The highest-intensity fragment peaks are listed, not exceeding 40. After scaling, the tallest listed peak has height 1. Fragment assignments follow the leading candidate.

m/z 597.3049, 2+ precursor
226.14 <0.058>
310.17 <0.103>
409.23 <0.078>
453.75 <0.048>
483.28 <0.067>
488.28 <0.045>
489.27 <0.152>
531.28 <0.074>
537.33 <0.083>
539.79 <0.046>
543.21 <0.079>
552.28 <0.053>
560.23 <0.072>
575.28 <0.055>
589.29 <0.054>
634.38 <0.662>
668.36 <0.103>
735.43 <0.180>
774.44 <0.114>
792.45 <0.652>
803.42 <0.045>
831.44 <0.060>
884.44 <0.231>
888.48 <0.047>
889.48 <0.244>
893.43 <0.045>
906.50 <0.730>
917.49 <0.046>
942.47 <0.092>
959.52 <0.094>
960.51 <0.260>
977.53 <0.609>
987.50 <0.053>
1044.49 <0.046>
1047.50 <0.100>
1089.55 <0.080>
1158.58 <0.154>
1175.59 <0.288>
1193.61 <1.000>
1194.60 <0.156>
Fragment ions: 310.17 -> y2, 409.23 -> y3, 453.75 -> y8^2, 488.28 -> internal-PKVY, 489.27 -> y9^2, 531.28 -> y10-NH3^2, 537.33 -> y4, 539.79 -> y10^2, 543.21 -> b6-NH3, 560.23 -> b6, 634.38 -> y5, 735.43 -> y6, 774.44 -> y7-H2O, 792.45 -> y7, 884.44 -> b9, 888.48 -> y8-H2O, 889.48 -> y8-NH3, 906.50 -> y8, 959.52 -> y9-H2O, 960.51 -> y9-NH3, 977.53 -> y9, 1047.50 -> b10, 1193.61 -> precursor, 1194.60 -> precursor M+1
Top candidate: DTANGTPKVYK
Assignment confidence: 99%
Elemental formula: C52H84N14O18
Error: -11.3 ppm
Share of listed intensity explained: 82%
Source protein: Pro-interleukin-16 (IL16, Q14005)
Species: Homo sapiens
Neutral mass: 1192.595 Da

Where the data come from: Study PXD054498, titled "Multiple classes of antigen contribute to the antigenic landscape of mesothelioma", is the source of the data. Biological source: Homo sapiens. Experimental condition: material: pleural effusion cells; clinical group: epithelioid malignant pleural mesothelioma; extract: HLA class I peptides (W6/32 immunoprecipitation). Measurement was carried out with no protease digestion. The experiment used Bruker Daltonics timsTOF series as its mass spectrometer.